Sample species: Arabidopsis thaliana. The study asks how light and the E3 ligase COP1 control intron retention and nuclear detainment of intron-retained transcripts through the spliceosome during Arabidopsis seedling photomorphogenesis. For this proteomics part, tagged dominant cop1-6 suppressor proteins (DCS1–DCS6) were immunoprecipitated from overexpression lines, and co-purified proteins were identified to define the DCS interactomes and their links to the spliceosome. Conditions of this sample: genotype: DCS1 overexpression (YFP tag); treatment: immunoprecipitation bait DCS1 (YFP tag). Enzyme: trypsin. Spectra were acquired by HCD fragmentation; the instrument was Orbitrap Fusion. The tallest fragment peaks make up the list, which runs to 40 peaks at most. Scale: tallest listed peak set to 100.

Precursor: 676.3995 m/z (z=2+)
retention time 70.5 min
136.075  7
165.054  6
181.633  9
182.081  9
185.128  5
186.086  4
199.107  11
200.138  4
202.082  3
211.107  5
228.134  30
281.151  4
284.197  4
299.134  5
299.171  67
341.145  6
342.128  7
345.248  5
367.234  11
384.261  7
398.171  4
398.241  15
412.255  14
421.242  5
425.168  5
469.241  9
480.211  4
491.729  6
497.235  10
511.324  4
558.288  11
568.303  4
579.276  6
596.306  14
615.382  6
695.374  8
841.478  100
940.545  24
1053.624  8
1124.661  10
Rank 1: INALVPENGVVVK [near certain, 99%]
Modifications: none
Error: -2.0 ppm
Cleavages seen: 6 of 12
Order not fixed by the main ion series: I1-N2, P6-E7, N8-V10, V11-K13
Fragment annotation:
m/z 185.13: internal AL
m/z 186.09: internal NA
m/z 200.14: a2
m/z 211.11: b2-NH3
m/z 228.13: b2
m/z 284.20: internal ALV
m/z 299.17: b3
m/z 341.15: internal PEN
m/z 345.25: y3
m/z 384.26: a4
m/z 398.24: internal NALV
m/z 412.26: b4
m/z 421.24: y8 2+
m/z 497.24: internal PENGV
m/z 511.32: b5
m/z 596.31: internal PENGVV
m/z 615.38: y6
m/z 841.48: y8
m/z 940.55: y9
m/z 1053.62: y10
m/z 1124.66: y11